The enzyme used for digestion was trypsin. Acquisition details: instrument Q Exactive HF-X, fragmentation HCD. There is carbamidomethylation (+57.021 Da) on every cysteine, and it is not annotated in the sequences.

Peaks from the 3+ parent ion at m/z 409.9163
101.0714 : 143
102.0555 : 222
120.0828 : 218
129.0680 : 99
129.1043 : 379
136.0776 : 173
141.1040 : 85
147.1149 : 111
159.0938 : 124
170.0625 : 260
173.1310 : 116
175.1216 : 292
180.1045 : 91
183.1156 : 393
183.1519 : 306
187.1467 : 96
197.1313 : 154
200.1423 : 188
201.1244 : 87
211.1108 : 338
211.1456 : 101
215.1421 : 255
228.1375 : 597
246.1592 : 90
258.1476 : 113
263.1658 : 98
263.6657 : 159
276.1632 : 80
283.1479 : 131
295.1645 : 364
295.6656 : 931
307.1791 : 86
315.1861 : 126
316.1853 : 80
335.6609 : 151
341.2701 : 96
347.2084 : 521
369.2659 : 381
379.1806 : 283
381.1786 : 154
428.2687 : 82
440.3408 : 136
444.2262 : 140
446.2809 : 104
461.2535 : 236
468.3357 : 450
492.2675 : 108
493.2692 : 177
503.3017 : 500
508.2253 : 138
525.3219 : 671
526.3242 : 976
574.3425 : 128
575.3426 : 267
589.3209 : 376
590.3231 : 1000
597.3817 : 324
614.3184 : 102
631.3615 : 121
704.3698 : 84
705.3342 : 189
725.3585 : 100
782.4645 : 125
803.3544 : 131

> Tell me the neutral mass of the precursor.
First m/z − 1.00728, then × 3: 1226.727 Da.

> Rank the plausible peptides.
RIVVEQGVTAR
Est. probability: 99%
Next best: none in contention

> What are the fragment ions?
101.0714 (imm Q); 102.0555 (imm E); 175.1216 (y1); 246.1592 (y2); 258.1476 (int GVT); 307.1791 (y6-H2O++); 316.1853 (y6++); 341.2701 (a3); 347.2084 (y3); 369.2659 (b3); 428.2687 (y4-H2O); 440.3408 (a4); 446.2809 (y4); 468.3357 (b4); 503.3017 (y5); 597.3817 (b5); 631.3615 (y6); 782.4645 (b7)

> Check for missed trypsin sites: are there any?
1, located after R1.